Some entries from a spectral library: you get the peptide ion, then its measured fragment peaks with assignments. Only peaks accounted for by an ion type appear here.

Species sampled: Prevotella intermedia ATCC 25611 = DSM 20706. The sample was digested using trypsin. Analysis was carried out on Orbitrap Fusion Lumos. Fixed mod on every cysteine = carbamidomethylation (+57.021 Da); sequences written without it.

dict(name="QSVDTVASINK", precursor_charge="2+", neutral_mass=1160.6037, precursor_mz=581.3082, masses=[86.096, 101.071, 129.102, 130.086, 147.112, 188.103, 198.087, 199.071, 201.123, 215.102, 216.098, 217.082, 244.129, 261.155, 297.155, 298.139, 315.166, 316.150, 374.240, 387.187, 412.182, 413.166, 415.223, 461.272, 513.230, 514.214, 532.309, 572.304, 612.298, 631.377, 683.334, 732.424, 770.367, 829.440, 847.450, 946.519, 997.494, 1033.551], heights=[54, 91, 189, 63, 146, 131, 153, 90, 70, 47, 186, 90, 110, 460, 137, 178, 85, 59, 126, 44, 115, 78, 51, 325, 56, 240, 668, 999, 60, 344, 101, 348, 126, 81, 544, 301, 60, 130], ion=["immonium L/I", "a1", "y1-H2O", "y1-NH3", "y1", "a2", "b2-H2O", "b2-NH3", "int(TV)", "int(VD)", "b2", "int(DT)", "y2-NH3", "y2", "b3-H2O", "b3-NH3", "b3", "int(VDT)", "y3", "int(DTVA)", "b4-H2O", "b4-NH3", "y8-H2O^2", "y4", "b5-H2O", "b5-NH3", "y5", "precursor-H2O^2", "b6-H2O", "y6", "b7-H2O", "y7", "b8-H2O", "y8-H2O", "y8", "y9", "b10-H2O", "y10"])
Estimated confidence: firm, 99%

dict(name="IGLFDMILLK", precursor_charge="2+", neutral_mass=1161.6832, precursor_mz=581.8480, masses=[86.096, 171.113, 617.404, 732.430, 879.500, 1049.605], heights=[999, 270, 215, 590, 865, 811], ion=["immonium L/I", "b2", "y5", "y6", "y7", "y9"])
Estimated confidence: firm, 99%

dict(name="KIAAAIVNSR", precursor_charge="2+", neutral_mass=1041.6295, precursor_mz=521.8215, masses=[84.080, 86.096, 101.107, 175.118, 185.128, 214.118, 214.191, 224.176, 225.160, 242.186, 262.151, 285.228, 295.213, 296.197, 313.223, 327.203, 356.266, 359.168, 376.194, 384.260, 427.303, 455.297, 475.262, 513.309, 540.388, 568.381, 588.346, 659.383, 730.420, 801.457, 914.540], heights=[260, 76, 68, 37, 21, 14, 33, 34, 31, 82, 15, 27, 18, 24, 33, 23, 31, 19, 32, 20, 18, 17, 89, 43, 13, 20, 122, 194, 244, 999, 300], ion=["immonium K-NH3", "immonium L/I", "a1", "y1", "int(IA)", "int(VN)", "a2", "b2-H2O", "b2-NH3", "b2", "y2", "a3", "b3-H2O", "b3-NH3", "b3", "int(IVN)", "a4", "y3-NH3", "y3", "b4", "a5", "b5", "y4", "precursor-NH3^2", "a6", "b6", "y5", "y6", "y7", "y8", "y9"])
Estimated confidence: firm, 99%

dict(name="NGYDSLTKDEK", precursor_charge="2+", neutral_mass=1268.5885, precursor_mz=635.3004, masses=[87.055, 88.039, 129.102, 130.086, 136.075, 144.077, 147.113, 172.071, 193.097, 221.092, 230.150, 258.145, 276.155, 279.097, 318.108, 335.135, 336.118, 345.177, 366.128, 391.182, 410.725, 417.197, 433.136, 450.162, 468.238, 474.219, 519.277, 537.195, 540.763, 549.769, 578.280, 602.313, 620.325, 626.296, 626.789, 715.399, 733.409, 802.431, 820.440, 917.456, 935.467, 976.442, 977.425, 994.447, 1098.530, 1123.495, 1155.552], heights=[58, 44, 316, 104, 675, 135, 233, 482, 145, 50, 71, 478, 499, 46, 138, 378, 59, 53, 36, 182, 50, 44, 58, 79, 49, 44, 165, 42, 33, 194, 291, 50, 365, 94, 332, 57, 165, 35, 477, 170, 999, 70, 107, 294, 239, 72, 115], ion=["a1", "immonium D", "y1-H2O", "y1-NH3", "immonium Y", "a2", "y1", "b2", "int(GY-CO)", "int(GY)", "int(TK)", "y2-H2O", "y2", "int(YD)", "b3-NH3", "b3", "int(GYD)", "int(TKD)", "int(YDS)", "y3", "y7^2", "int(DSLT)", "b4-NH3", "b4", "y8^2", "int(TKDE)", "y4", "b5", "y9-H2O^2", "y9^2", "y10^2", "y5-H2O", "y5", "precursor-H2O^2", "precursor-NH3^2", "y6-H2O", "y6", "y7-H2O", "y7", "y8-H2O", "y8", "b9-H2O", "b9-NH3", "b9", "y9", "b10", "y10"])
Estimated confidence: firm, 99%

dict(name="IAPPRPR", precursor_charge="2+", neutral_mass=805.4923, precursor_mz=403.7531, masses=[86.096, 112.087, 157.133, 158.092, 175.118, 185.128, 263.166, 272.172, 303.179, 311.692, 347.211, 351.214, 508.299, 525.325, 605.351, 622.378, 676.388, 693.414], heights=[243, 26, 245, 26, 179, 112, 93, 35, 195, 999, 245, 28, 110, 157, 88, 325, 42, 68], ion=["immonium L/I", "immonium R-NH3", "a2", "y1-NH3", "y1", "b2", "y4^2", "y2", "y5-NH3^2", "y5^2", "y6^2", "int(PPR)", "y4-NH3", "y4", "y5-NH3", "y5", "y6-NH3", "y6"])
Estimated confidence: good, 90%

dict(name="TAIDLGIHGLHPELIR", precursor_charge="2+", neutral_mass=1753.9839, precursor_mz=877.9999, masses=[110.071, 173.092, 175.118, 288.203, 308.171, 399.224, 401.203, 401.286, 536.306, 571.312, 621.357, 627.383, 677.903, 735.415, 735.918, 764.442, 821.450, 934.547, 991.559, 1071.605, 1128.613, 1184.689, 1241.708, 1469.825], heights=[65, 221, 320, 91, 104, 103, 304, 207, 450, 143, 177, 739, 440, 122, 185, 564, 118, 999, 164, 992, 162, 132, 383, 105], ion=["immonium H", "b2", "y1", "y2", "int(GIH)", "int(IDLG)", "b4", "y3", "y9^2", "b6", "y11^2", "y5", "y12^2", "y13^2", "y13^2 13C", "y6", "b8", "y8", "b10", "y9", "b11", "y10", "y11", "y13"])
Estimated confidence: firm, 99%